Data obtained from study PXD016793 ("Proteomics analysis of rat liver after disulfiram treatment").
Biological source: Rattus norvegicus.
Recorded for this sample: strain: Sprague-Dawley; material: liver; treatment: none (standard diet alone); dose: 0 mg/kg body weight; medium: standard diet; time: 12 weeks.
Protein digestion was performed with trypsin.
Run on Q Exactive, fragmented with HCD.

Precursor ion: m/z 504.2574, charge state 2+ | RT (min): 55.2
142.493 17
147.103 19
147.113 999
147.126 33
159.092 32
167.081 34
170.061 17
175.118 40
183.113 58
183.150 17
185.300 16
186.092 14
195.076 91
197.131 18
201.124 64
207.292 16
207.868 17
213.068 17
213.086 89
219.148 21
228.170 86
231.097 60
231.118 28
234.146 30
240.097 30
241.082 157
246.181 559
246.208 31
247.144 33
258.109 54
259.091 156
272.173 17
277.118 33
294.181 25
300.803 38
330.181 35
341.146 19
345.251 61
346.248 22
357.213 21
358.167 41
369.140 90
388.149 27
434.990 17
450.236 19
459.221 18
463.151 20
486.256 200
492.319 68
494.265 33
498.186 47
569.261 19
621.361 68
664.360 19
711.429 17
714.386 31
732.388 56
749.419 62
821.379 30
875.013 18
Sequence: EEQEFVVK
Certainty: confident, 99%
Mods: none; Elemental formula: C45H70N10O16; Precursor mass error: +3.1 ppm; Matched intensity: 66%; Bond coverage: 6 of 7; Protein: Asialoglycoprotein receptor 2 (Asgr2, P08290); Taxon: Rattus norvegicus
Peak labels: y1 147.11; FV-CO internal 219.15; y2-H2O 228.17; a2 231.10; EQ-H2O internal 240.10; b2-H2O 241.08; y2 246.18; FV internal 247.14; EQ internal 258.11; b2 259.09; EF internal 277.12; y3 345.25; b3-H2O 369.14; y4 492.32; b4-H2O 498.19; y5 621.36; y6-NH3 732.39; y6 749.42